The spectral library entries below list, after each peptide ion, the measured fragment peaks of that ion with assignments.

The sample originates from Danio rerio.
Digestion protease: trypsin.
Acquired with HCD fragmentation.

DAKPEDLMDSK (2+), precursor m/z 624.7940
130.087: 3 <y1-NH3>, 130.106: 4, 136.076: 2, 147.113: 8 <y1>, 159.077: 6 <a2>, 173.129: 3
175.119: 3, 183.114: 2, 183.150: 2, 187.072: 3 <b2>, 197.129: 3, 199.108: 3 <PE-CO internal>
200.140: 13 <AK internal>, 201.087: 2, 210.124: 4, 216.135: 4 <y2-H2O>, 227.103: 3 <PE internal>, 227.222: 4
234.146: 29 <y2>, 297.157: 5, 311.172: 2, 315.168: 2 <b3>, 325.224: 3, 329.183: 4
342.130: 11 <PED internal>, 349.172: 8 <y3>, 379.198: 4, 396.261: 3, 424.257: 3, 425.203: 3
427.219: 5, 455.215: 10 <PEDL internal>, 467.715: 9 <y8++>, 480.214: 9 <y4>, 510.258: 5, 511.253: 2
523.251: 2 <b5-H2O>, 531.761: 11 <y9++>, 553.299: 7, 578.331: 3, 586.257: 5 <PEDLM internal>, 593.298: 9 <y5>
596.342: 26, 606.327: 10, 616.281: 2 <precursor-NH3++>, 634.822: 3, 656.287: 2 <b6>, 701.283: 20 <PEDLMD internal>
708.326: 9 <y6>, 740.273: 3, 769.376: 3 <b7>, 773.872: 2, 788.316: 3, 806.324: 3
829.377: 5, 831.381: 3, 837.368: 7 <y7>, 869.311: 2, 898.401: 2, 900.422: 2 <b8>
916.410: 10 <y8-H2O>, 934.421: 100 <y8>, 1015.442: 5 <b9>, 1062.518: 2 <y9>
Probability correct: 0.99